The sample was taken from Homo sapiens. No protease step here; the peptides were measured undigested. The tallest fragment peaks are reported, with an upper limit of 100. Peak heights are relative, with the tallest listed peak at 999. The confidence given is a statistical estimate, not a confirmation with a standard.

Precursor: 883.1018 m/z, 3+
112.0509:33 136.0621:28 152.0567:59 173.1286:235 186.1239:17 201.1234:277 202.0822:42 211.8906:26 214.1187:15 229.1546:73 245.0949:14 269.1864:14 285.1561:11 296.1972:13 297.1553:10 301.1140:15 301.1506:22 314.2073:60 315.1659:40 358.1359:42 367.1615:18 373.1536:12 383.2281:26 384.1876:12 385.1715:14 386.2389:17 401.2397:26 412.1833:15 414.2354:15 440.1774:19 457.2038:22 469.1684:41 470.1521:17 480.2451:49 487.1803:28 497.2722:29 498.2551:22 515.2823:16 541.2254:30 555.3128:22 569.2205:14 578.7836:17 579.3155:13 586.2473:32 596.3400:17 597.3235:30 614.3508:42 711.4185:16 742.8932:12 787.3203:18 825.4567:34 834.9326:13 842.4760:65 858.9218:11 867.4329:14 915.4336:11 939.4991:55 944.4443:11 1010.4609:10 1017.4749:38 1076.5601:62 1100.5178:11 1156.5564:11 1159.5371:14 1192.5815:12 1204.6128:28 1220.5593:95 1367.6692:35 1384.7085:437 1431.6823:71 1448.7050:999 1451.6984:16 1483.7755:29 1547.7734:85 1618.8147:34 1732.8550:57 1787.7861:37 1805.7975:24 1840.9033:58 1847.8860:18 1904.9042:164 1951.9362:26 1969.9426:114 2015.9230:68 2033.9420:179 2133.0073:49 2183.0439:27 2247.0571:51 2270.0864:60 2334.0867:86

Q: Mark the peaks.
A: 173.13 -> a2 | 186.12 -> internal-NV-CO | 201.12 -> b2 | 202.08 -> internal-SN | 214.12 -> internal-NV | 229.15 -> y2 | 245.09 -> internal-PM[Oxidation] | 285.16 -> internal-NAV | 296.20 -> b3-H2O | 297.16 -> internal-LSN-H2O | 301.11 -> internal-DNA | 301.15 -> internal-SNV | 314.21 -> b3 | 315.17 -> internal-LSN | 358.14 -> internal-GDNA | 373.15 -> internal-PM[Oxidation]Q | 383.23 -> b4-H2O | 401.24 -> b4 | 414.24 -> internal-LSNV | 497.27 -> b5-H2O | 498.26 -> b5-NH3 | 515.28 -> b5 | 555.31 -> y5 | 596.34 -> b6-H2O | 597.32 -> b6-NH3 | 614.35 -> b6 | 711.42 -> y6 | 825.46 -> y7 | 915.43 -> b9 | 939.50 -> y8 | 944.44 -> y17-NH3^2+ | 1017.47 -> y18^2+ | 1076.56 -> y9 | 1100.52 -> b11 | 1204.61 -> y10 | 1384.71 -> y12-CH4SO | 1431.68 -> y12-NH3 | 1448.71 -> y12 | 1483.78 -> y13-CH4SO | 1547.77 -> y13 | 1618.81 -> y14 | 1732.86 -> y15 | 1805.80 -> b17-NH3 | 1840.90 -> y17-CH4SO | 1847.89 -> y16 | 1904.90 -> y17 | 1969.94 -> y18-CH4SO | 2015.92 -> y18-H2O | 2033.94 -> y18 | 2133.01 -> y19 | 2183.04 -> y20-CH4SO | 2247.06 -> y20 | 2270.09 -> y21-CH4SO | 2334.09 -> y21

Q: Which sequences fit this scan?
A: SLLSNVEGDNAVPM[Oxidation]QHNNRPTQPL
Estimated confidence: high